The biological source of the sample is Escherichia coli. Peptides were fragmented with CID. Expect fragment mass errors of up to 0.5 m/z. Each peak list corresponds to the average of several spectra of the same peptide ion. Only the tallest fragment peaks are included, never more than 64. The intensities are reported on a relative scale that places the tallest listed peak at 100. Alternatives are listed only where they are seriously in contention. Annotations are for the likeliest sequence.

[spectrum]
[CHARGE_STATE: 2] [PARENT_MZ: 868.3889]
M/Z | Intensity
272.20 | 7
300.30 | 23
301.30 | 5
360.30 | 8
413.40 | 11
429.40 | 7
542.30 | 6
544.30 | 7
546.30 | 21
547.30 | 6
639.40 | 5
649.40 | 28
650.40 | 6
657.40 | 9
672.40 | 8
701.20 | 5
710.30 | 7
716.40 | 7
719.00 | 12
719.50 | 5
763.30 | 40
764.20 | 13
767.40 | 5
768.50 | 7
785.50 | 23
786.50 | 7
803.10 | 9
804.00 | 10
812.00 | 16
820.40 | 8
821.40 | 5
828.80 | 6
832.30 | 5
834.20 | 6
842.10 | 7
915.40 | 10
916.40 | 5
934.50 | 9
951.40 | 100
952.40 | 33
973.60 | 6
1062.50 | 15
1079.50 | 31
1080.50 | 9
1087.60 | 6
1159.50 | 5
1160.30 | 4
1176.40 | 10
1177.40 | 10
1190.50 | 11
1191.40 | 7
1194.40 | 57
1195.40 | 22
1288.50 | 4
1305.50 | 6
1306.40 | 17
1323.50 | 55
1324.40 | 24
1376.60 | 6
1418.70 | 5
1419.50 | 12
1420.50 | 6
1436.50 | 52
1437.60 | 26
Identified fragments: 360.30 = y(3), 546.30 = y(5), 649.40 = y(6), 763.30 = y(7), 951.40 = y(9), 1079.50 = y(10), 1194.40 = y(11), 1323.50 = y(12), 1436.50 = y(13), 719.00 = y(13)++, 812.00 = y(14)++, 300.30 = b(2), 413.40 = b(3), 542.30 = b(4), 657.40 = b(5), 785.50 = b(6), 973.60 = b(8), 1087.60 = b(9), 1190.50 = b(10), 1376.60 = b(12), 934.50 = y(9)-NH3, 1062.50 = y(10)-NH3, 1176.40 = y(11)-H2O, 1305.50 = y(12)-H2O, 1306.40 = y(12)-NH3, 1418.70 = y(13)-H2O, 1419.50 = y(13)-NH3, 803.10 = y(14)-H2O++, 639.40 = b(5)-H2O, 767.40 = b(6)-H2O, 768.50 = b(6)-NH3, 272.20 = a(2), 547.30 = y(5) M+1, 650.40 = y(6) M+1, 764.20 = y(7) M+1, 786.50 = b(6) M+1, 952.40 = y(9) M+1, 1080.50 = y(10) M+1, 1191.40 = b(10) M+1, 1195.40 = y(11) M+1, 1324.40 = y(12) M+1, 1420.50 = y(13)-NH3 M+1, 1437.60 = y(13) M+1
Proposed sequence: IWIEDQSTNCGENAR
Reliability: high
PTMs: none | Theoretical neutral mass: 1734.7631 Da | Share of listed intensity explained: 85% | Bond coverage: 10 of 14 | Protein match: Protein YdcF (ydcF, P34209) | Residues: 117-131 | Protein's organism: Escherichia coli